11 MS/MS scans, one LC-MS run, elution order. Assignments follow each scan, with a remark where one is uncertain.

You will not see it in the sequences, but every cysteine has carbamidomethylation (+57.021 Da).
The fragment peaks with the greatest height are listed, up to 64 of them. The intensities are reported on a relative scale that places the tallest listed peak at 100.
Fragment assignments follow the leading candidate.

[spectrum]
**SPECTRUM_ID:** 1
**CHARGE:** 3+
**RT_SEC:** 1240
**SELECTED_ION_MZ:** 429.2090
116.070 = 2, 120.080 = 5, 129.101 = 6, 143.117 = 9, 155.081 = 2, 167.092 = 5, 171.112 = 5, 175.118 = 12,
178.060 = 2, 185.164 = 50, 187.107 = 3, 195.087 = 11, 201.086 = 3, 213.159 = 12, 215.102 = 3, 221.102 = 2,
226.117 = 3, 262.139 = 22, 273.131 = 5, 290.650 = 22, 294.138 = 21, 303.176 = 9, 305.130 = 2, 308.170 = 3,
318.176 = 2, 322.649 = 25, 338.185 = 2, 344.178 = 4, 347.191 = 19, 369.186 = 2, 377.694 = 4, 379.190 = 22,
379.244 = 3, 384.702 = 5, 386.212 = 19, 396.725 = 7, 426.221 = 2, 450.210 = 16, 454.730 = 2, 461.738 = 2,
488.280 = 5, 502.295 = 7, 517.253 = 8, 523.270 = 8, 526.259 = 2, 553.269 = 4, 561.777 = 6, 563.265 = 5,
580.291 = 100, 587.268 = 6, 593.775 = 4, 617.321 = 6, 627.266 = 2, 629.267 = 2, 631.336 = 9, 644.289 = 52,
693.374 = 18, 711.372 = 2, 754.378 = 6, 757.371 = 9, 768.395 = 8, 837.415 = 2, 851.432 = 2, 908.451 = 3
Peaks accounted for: 175.118 y1 | 318.176 y2 | 502.295 y4 | 631.336 y5 | 768.395 y6 | 384.702 y6^2+ | 593.775 y10^2+ | 171.112 b2 | 851.432 y7-CH4SO | 561.777 y10-CH4SO^2+ | 143.117 a2
ID: VAEAM[+15.9949]HEAIE[+14.0157]R [35%]

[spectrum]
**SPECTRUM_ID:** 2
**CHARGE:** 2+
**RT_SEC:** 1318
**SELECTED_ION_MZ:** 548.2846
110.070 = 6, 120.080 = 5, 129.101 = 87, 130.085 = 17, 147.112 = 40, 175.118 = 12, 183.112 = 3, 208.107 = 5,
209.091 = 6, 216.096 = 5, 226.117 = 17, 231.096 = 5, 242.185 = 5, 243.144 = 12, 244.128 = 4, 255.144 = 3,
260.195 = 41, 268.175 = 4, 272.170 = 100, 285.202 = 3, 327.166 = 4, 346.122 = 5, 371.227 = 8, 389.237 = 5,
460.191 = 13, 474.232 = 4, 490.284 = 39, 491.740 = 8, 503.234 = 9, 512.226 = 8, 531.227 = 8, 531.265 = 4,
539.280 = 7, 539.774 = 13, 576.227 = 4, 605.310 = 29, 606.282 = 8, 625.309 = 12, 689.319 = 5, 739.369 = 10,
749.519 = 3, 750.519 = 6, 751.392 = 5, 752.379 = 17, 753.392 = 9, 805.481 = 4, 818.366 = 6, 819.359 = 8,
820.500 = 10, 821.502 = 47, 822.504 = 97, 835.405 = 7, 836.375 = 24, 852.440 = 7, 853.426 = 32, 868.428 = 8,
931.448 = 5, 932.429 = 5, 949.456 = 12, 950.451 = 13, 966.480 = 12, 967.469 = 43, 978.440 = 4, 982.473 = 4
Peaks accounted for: 147.112 y1 | 260.195 y2 | 389.237 y3 | 490.284 y4 | 605.310 y5 | 752.379 y6 | 853.426 y7 | 967.469 y8 | 243.144 b2 | 606.282 b5 | 836.375 b7 | 949.456 b8 | 129.101 y1-H2O | 130.085 y1-NH3 | 242.185 y2-H2O | 371.227 y3-H2O | 226.117 b2-NH3 | 327.166 b3-NH3 | 474.232 b4-NH3 | 689.319 b6-H2O | 818.366 b7-H2O | 931.448 b8-H2O | 932.429 b8-NH3 | 539.280 p-H2O^2+ | 539.774 p-NH3^2+ | 216.096 int NT | 231.096 int TE | 346.122 int N[+0.9840]TE | 120.080 F immonium
ID: KNTFN[+0.9840]TEIK [99%]

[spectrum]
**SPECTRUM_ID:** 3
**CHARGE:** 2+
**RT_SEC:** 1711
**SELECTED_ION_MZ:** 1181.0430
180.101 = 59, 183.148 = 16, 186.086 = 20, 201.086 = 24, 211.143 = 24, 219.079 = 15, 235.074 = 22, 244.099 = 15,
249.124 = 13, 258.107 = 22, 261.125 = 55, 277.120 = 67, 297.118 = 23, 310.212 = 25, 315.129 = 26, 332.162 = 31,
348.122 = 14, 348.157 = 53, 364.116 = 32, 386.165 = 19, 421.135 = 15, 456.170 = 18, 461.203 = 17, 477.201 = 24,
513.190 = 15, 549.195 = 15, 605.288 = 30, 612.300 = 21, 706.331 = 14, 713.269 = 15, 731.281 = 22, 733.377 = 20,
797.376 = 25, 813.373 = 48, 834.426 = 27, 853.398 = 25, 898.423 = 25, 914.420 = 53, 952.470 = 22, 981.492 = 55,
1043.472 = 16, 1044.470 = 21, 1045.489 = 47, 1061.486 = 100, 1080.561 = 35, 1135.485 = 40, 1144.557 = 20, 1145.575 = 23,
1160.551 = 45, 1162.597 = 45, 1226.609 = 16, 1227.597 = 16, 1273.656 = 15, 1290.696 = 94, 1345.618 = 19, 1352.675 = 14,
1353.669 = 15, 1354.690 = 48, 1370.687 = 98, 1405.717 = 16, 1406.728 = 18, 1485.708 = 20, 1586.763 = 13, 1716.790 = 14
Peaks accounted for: 612.300 y5 | 813.373 y7 | 914.420 y8 | 1061.486 y9 | 1160.551 y10 | 1370.687 y12 | 1485.708 y13 | 1586.763 y14 | 261.125 b2 | 332.162 b3 | 461.203 b4 | 1043.472 y9-H2O | 1044.470 y9-NH3 | 1352.675 y12-H2O | 1353.669 y12-NH3 | 258.107 int AEG | 297.118 int EGQ-H2O | 310.212 int PIV | 315.129 int EGQ | 348.122 int M[+15.9949]AE | 386.165 int AEGQ
ID: IM[+15.9949]AEGQETDPIVFTSNSSM[+31.9898]KK [85%]

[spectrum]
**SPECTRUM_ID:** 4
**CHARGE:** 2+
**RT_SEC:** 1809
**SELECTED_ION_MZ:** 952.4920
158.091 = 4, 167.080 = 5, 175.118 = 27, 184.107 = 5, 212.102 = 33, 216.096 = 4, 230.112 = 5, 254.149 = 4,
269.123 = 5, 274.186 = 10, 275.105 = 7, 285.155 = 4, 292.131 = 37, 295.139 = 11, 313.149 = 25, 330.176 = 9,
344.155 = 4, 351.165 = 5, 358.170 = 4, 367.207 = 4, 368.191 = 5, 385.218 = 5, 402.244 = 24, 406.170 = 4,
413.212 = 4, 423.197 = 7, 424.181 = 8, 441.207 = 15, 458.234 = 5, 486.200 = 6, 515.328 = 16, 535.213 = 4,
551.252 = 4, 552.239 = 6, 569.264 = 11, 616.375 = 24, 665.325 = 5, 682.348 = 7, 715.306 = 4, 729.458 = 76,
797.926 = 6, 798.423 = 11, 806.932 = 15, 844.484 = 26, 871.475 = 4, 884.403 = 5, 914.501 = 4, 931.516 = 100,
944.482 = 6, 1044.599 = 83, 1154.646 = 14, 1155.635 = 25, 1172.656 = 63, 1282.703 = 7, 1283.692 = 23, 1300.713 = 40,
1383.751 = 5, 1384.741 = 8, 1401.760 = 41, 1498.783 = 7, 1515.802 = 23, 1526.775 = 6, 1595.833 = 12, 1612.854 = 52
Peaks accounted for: none made
ID: no confident match

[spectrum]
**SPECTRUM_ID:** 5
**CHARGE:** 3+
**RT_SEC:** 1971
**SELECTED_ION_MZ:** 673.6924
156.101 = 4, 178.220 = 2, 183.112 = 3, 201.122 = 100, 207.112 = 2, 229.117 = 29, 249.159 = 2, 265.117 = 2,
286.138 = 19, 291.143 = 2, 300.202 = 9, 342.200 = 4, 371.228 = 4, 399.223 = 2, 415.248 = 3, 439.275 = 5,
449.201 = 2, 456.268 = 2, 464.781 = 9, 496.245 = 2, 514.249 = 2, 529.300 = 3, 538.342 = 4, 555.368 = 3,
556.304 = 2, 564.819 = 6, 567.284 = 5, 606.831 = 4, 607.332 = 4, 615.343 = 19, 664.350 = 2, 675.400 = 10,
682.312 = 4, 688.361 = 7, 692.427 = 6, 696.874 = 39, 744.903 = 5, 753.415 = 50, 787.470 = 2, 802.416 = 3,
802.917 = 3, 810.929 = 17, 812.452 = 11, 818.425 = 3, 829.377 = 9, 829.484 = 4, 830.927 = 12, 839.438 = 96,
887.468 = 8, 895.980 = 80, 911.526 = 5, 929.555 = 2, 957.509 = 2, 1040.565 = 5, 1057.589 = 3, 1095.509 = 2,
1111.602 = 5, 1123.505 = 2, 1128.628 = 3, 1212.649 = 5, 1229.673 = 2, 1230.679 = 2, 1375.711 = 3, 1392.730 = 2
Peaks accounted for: 300.202 y2 | 555.368 y4 | 692.427 y5 | 829.484 y6 | 415.248 y6^2+ | 464.781 y7^2+ | 1057.589 y8 | 529.300 y8^2+ | 1128.628 y9 | 564.819 y9^2+ | 1229.673 y10 | 615.343 y10^2+ | 1392.730 y11 | 696.874 y11^2+ | 753.415 y12^2+ | 810.929 y13^2+ | 839.438 y14^2+ | 895.980 y15^2+ | 229.117 b2 | 342.200 b3 | 399.223 b4 | 514.249 b5 | 439.275 y3-NH3 | 538.342 y4-NH3 | 675.400 y5-NH3 | 812.452 y6-NH3 | 911.526 y7-NH3 | 456.268 y7-NH3^2+ | 1040.565 y8-NH3 | 1111.602 y9-NH3 | 556.304 y9-NH3^2+ | 1212.649 y10-NH3 | 606.831 y10-NH3^2+ | 1375.711 y11-NH3 | 688.361 y11-NH3^2+ | 744.903 y12-NH3^2+ | 802.416 y13-NH3^2+ | 830.927 y14-NH3^2+ | 887.468 y15-NH3^2+ | 201.122 a2 | 371.228 a4 | 265.117 int YT | 286.138 int IGD | 449.201 int GDIY | 607.332 y10-NH3^2+ isotope | 802.917 y13-NH3^2+ isotope | 1230.679 y10 isotope
ID: DIIGDIYTAEVHHVRPR[+28.0313] [60%] or DIIGDIYTAEVHHVR[+28.0313]PR [30%]
These differ only in where the modification sits.

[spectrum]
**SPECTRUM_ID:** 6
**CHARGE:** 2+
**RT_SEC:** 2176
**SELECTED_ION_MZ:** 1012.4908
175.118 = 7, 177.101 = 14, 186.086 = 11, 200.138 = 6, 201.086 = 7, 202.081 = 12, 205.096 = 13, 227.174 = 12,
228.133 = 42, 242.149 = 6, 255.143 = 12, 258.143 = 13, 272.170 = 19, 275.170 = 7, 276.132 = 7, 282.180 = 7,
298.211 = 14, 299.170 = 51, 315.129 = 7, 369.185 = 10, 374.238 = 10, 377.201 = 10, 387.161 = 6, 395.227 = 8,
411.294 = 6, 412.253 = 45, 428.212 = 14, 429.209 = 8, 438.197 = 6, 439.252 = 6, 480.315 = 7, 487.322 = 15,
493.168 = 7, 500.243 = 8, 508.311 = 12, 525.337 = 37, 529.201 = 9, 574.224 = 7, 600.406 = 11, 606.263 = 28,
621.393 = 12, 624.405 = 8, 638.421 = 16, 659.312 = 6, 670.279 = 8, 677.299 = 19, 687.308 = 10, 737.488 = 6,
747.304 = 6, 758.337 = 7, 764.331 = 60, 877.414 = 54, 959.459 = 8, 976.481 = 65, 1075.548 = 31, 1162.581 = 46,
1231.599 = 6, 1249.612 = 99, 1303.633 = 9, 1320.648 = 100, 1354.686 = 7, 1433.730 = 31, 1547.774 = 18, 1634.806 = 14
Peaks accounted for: 175.118 y1 | 272.170 y2 | 606.263 y5 | 677.299 y6 | 764.331 y7 | 877.414 y8 | 976.481 y9 | 1075.548 y10 | 1162.581 y11 | 1249.612 y12 | 1320.648 y13 | 1433.730 y14 | 1547.774 y15 | 1634.806 y16 | 205.096 b2 | 276.132 b3 | 255.143 y2-NH3 | 369.185 y3-NH3 | 747.304 y7-NH3 | 959.459 y9-NH3 | 1231.599 y12-H2O | 1303.633 y13-NH3 | 574.224 b6-NH3 | 687.308 b7-NH3 | 758.337 b8-NH3 | 177.101 a2 | 186.086 int AN | 200.138 int NL-CO | 202.081 int NS | 228.133 int NL | 299.170 int NLA | 387.161 int ANSN | 429.209 int NSNL
ID: GFANSNLASSVVLSAGM[+31.9898]NPR [85%]

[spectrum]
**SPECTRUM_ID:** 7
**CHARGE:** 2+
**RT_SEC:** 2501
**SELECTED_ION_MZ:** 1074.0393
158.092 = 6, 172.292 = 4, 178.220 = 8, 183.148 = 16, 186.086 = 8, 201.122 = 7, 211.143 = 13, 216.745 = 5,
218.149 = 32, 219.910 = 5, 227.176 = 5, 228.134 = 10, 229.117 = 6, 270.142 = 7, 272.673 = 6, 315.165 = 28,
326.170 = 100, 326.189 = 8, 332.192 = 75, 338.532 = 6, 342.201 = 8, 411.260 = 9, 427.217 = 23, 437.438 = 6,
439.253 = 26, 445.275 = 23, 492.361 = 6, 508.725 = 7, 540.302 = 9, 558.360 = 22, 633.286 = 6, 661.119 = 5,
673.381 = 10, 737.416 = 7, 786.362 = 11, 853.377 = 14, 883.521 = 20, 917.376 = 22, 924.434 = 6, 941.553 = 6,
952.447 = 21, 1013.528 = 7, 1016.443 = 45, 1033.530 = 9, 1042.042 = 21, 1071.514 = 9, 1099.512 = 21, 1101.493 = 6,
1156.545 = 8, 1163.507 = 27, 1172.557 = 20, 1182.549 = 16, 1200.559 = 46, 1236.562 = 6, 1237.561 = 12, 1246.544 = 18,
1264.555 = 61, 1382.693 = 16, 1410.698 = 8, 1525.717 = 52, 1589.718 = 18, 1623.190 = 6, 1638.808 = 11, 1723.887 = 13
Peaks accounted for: 218.149 y2 | 332.192 y3 | 445.275 y4 | 558.360 y5 | 673.381 y6 | 883.521 y8 | 917.376 b7 | 1016.443 b8 | 1163.507 b9 | 1264.555 b10 | 1589.718 b13 | 201.122 y2-NH3 | 315.165 y3-NH3 | 853.377 b7-CH4SO | 952.447 b8-CH4SO | 1099.512 b9-CH4SO | 1200.559 b10-CH4SO | 1246.544 b10-H2O | 1410.698 b12-CH4SO | 1525.717 b13-CH4SO | 786.362 b13-H2O^2+ | 1638.808 b14-CH4SO | 1236.562 a10 | 1042.042 p-CH4SO^2+ | 326.170 int PID | 342.201 int IDL | 427.217 int TPID | 439.253 int PIDL
ID: [+42.0106]-M[+15.9949]NVRDNEVFTPIDLINAK [55%]

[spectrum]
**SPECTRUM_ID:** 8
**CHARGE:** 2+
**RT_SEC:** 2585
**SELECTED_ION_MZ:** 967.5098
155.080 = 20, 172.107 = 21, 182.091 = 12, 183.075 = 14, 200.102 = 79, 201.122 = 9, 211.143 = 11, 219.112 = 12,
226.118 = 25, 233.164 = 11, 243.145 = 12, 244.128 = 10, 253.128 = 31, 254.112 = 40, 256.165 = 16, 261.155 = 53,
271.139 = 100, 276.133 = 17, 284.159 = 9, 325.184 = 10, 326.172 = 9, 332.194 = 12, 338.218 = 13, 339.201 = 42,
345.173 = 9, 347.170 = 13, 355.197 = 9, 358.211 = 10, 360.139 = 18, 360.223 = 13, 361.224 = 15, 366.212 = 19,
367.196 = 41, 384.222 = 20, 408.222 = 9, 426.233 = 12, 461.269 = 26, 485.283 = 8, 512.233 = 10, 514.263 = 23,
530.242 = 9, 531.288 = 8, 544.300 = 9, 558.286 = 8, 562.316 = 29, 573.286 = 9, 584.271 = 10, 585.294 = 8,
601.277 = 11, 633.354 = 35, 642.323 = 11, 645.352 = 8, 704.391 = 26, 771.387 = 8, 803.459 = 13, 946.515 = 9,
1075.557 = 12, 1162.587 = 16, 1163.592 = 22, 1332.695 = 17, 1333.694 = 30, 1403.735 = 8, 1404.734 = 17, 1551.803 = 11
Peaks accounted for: 261.155 y2 | 360.223 y3 | 461.269 y4 | 562.316 y5 | 633.354 y6 | 704.391 y7 | 803.459 y8 | 946.515 y9 | 1075.557 y10 | 1162.587 y11 | 1332.695 y13 | 1403.735 y14 | 200.102 b2 | 271.139 b3 | 384.222 b4 | 531.288 b5 | 244.128 y2-NH3 | 573.286 y11-NH3^2+ | 182.091 b2-H2O | 183.075 b2-NH3 | 253.128 b3-H2O | 254.112 b3-NH3 | 366.212 b4-H2O | 367.196 b4-NH3 | 514.263 b5-NH3 | 642.323 b7-NH3 | 172.107 a2 | 243.145 a3 | 201.122 int LS | 219.112 int FA | 256.165 int AAL | 276.133 int FAG | 332.194 int ALF | 345.173 int AATT | 360.139 int SEE[+14.0157] | 1163.592 y11 isotope
ID: QAALFAGLSEE[+14.0157]VAATTVNK [85%]

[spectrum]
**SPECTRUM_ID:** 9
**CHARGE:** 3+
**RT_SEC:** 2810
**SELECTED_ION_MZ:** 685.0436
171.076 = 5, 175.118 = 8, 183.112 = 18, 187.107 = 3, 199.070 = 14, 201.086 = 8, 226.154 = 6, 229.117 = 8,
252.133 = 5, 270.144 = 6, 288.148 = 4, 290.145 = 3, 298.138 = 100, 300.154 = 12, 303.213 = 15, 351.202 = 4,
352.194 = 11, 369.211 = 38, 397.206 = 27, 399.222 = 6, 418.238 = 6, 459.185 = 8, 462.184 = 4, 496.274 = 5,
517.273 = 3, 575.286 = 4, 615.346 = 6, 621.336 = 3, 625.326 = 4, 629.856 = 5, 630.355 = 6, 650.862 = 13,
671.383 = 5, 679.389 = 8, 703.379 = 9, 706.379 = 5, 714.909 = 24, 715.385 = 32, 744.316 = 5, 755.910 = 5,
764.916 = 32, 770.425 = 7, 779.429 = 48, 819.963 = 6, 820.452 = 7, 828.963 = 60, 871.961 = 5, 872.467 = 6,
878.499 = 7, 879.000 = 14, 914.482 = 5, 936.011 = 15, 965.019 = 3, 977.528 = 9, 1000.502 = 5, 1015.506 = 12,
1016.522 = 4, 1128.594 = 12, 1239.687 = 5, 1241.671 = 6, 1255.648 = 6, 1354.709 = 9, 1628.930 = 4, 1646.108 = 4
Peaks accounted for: 303.213 y2 | 418.238 y3 | 703.379 y5 | 352.194 y5^2+ | 629.856 y10^2+ | 679.389 y11^2+ | 714.909 y12^2+ | 779.429 y13^2+ | 828.963 y14^2+ | 878.499 y15^2+ | 936.011 y16^2+ | 183.112 b2 | 298.138 b3 | 397.206 b4 | 496.274 b5 | 1015.506 y8-NH3 | 1128.594 y9-NH3 | 1241.671 y10-NH3 | 621.336 y10-NH3^2+ | 770.425 y13-H2O^2+ | 819.963 y14-H2O^2+ | 820.452 y14-NH3^2+ | 270.144 a3 | 369.211 a4 | 201.086 int EA | 229.117 int VE | 300.154 int VEA | 399.222 int VVEA | 630.355 y10^2+ isotope | 879.000 y15^2+ isotope
ID: [+26.0157]-VGDVVEAVILTLDREDRK [70%]

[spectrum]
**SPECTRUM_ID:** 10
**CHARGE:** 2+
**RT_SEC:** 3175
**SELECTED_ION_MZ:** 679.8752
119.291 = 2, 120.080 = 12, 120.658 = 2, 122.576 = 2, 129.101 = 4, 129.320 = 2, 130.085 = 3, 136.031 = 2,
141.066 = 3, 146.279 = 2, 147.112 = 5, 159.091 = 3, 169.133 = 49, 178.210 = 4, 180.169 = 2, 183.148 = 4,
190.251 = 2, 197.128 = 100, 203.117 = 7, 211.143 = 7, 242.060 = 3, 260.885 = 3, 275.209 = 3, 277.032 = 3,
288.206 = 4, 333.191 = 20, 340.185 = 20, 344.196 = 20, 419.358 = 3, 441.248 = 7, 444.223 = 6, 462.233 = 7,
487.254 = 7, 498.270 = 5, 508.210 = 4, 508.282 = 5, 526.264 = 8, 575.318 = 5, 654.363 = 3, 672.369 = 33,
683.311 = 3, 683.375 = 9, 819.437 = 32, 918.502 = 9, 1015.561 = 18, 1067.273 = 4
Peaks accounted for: 147.112 y1 | 333.191 y2 | 462.233 y3 | 575.318 y4 | 672.369 y5 | 819.437 y6 | 918.502 y7 | 1015.561 y8 | 508.282 y8^2+ | 197.128 b2 | 344.196 b3 | 441.248 b4 | 129.101 y1-H2O | 130.085 y1-NH3 | 444.223 y3-H2O | 654.363 y5-H2O | 169.133 a2 | 183.148 int PL-CO | 211.143 int PL | 340.185 int PLE | 487.254 int FPLE | 526.264 int PLEW | 683.375 int PVFPLE | 120.080 F immonium | 159.091 W immonium
ID: [+26.0157]-LGFPVFPLEWK [90%]

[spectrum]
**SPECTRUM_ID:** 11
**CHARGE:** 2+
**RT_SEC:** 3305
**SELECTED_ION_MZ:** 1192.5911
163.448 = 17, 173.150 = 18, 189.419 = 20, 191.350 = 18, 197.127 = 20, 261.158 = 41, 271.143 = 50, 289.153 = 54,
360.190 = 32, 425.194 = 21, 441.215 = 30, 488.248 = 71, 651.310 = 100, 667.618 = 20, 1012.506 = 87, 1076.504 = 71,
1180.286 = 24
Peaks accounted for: 441.215 y3 | 1076.504 y8 | 289.153 b2 | 360.190 b3 | 488.248 b4 | 651.310 b5 | 1012.506 y8-CH4SO | 271.143 b2-H2O | 261.158 a2 | 197.127 int PV
ID: [+42.0106]-VFAQYLTTTQIPVFEYM[+15.9949]FK [40%]

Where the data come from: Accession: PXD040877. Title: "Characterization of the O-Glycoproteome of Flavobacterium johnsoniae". The biological source of the sample is Flavobacterium johnsoniae UW101. Conditions of this sample: strain: UW101; material: soluble fraction; extract: SDS-PAGE gel bands, trypsin digest. Digestion of the proteins employed trypsin. Run on Orbitrap Fusion Lumos.